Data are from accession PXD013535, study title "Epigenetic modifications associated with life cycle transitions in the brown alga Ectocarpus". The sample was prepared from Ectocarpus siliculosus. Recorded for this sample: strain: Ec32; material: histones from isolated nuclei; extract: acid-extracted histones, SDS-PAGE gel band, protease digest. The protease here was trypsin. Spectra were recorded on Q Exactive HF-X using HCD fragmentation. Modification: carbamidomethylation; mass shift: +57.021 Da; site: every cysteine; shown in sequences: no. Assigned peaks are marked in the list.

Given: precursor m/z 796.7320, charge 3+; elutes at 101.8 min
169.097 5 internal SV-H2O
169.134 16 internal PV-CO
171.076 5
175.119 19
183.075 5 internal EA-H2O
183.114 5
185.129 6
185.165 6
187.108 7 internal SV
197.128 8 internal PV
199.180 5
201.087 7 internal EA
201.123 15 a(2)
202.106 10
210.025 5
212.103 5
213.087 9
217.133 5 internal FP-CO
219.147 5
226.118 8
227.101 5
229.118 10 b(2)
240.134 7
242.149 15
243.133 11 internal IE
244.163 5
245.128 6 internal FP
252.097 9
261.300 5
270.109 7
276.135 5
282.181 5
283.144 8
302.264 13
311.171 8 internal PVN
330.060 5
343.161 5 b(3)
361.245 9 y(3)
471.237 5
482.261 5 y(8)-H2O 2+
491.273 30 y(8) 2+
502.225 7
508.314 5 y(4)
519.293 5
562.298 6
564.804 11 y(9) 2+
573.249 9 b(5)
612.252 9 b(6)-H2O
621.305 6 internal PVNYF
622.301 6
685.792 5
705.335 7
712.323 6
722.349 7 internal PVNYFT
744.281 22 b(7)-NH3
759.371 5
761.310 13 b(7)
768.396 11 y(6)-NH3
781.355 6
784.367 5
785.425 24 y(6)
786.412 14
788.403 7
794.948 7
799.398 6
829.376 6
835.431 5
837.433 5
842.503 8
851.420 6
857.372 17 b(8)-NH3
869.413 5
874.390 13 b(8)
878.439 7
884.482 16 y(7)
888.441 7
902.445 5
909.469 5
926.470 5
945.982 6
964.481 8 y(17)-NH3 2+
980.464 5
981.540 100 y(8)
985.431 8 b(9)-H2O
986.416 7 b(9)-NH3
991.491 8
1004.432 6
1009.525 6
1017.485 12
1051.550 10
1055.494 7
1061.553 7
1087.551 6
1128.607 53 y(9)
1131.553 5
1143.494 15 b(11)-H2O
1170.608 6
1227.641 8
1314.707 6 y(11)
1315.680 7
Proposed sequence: LDNTEGMIEASVFPVNYFTLK
Conf.: almost certain
Mods: none
Theoretical neutral mass: 2387.1719 Da
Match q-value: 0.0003
Taxon: Ectocarpus siliculosus